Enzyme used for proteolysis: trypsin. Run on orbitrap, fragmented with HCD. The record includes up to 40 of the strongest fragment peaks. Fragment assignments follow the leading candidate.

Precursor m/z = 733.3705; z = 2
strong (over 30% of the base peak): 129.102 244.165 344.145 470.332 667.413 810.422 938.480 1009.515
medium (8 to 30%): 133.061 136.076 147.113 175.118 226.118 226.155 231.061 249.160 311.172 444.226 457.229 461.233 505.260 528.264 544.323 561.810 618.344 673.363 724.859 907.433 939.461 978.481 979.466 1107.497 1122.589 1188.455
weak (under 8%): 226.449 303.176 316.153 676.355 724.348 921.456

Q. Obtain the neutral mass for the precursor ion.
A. Neutral mass: 1464.726 Da; formula: (m/z − 1.00728) × 2.

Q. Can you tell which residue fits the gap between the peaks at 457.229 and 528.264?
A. A difference of 71.035 is observed; it matches alanine (A), residue mass 71.037.

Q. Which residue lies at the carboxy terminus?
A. Arginine [R].

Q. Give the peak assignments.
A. 175.118 = y1+ +R; 303.176 = y2+ +Q; 544.323 = y4+ +LQ; 673.363 = y5+ +E; 810.422 = y6+ +H; 938.480 = y7+ +Q; 1009.515 = y8+ +A; 505.260 = y8++; 1122.589 = y9+ +L; 561.810 = y9++; 618.344 = y10++ +L; 231.061 = b2+ +DD; 344.145 = b3+ +L; 457.229 = b4+ +L; 528.264 = b5+ +A; 921.456 = y7-NH3+; 461.233 = y7-NH3++; 316.153 = a3+; 724.859 = precursor-NH3++

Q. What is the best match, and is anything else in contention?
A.
#1 DDLLAQHELQQR (firm, 99%)

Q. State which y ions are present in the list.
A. y1, y2, y4, y5, y6, y7, y8, y9 and y10.